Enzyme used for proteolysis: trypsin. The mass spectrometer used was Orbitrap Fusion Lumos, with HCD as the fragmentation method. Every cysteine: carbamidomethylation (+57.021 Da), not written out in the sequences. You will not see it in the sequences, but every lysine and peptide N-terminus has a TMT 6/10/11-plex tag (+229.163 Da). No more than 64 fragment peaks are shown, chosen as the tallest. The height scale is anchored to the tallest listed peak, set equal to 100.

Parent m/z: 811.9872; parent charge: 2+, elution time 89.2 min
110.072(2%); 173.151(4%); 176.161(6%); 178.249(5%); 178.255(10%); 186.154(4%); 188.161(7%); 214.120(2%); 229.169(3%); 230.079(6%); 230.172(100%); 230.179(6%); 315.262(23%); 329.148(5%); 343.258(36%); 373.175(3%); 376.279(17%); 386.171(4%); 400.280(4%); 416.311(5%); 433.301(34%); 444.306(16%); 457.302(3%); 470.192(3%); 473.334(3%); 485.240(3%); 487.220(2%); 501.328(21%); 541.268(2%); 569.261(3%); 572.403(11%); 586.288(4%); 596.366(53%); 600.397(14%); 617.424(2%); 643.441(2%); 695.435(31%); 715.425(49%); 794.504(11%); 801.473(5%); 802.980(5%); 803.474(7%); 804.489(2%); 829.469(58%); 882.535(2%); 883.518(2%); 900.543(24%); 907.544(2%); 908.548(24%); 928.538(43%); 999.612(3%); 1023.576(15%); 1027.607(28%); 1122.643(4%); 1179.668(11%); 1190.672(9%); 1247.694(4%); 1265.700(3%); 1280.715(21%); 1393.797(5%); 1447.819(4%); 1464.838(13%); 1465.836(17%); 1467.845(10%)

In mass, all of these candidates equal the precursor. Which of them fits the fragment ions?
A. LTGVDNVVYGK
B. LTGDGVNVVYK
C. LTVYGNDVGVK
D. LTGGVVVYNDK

Candidate A: LTGVDNVVYGK.

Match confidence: 99%
Marked peaks: 376.279 [y_1] | 433.301 [y_2] | 596.366 [y_3] | 695.435 [y_4] | 794.504 [y_5] | 908.548 [y_6] | 1023.576 [y_7] | 1122.643 [y_8] | 1179.668 [y_9] | 1280.715 [y_10] | 343.258 [b_1] | 444.306 [b_2] | 501.328 [b_3] | 600.397 [b_4] | 715.425 [b_5] | 829.469 [b_6] | 928.538 [b_7] | 1027.607 [b_8] | 1190.672 [b_9] | 1247.694 [b_10] | 315.262 [a_1] | 416.311 [a_2] | 473.334 [a_3] | 572.403 [a_4] | 801.473 [a_6] | 900.543 [a_7] | 999.612 [a_8] | 802.980 [parent-H2O²⁺] | 803.474 [parent-NH3²⁺] | 214.120 [int. NV] | 230.079 [int. DN] | 329.148 [int. VDN] | 373.175 [int. TGVD] | 386.171 [int. GVDN] | 230.172 [whole tag]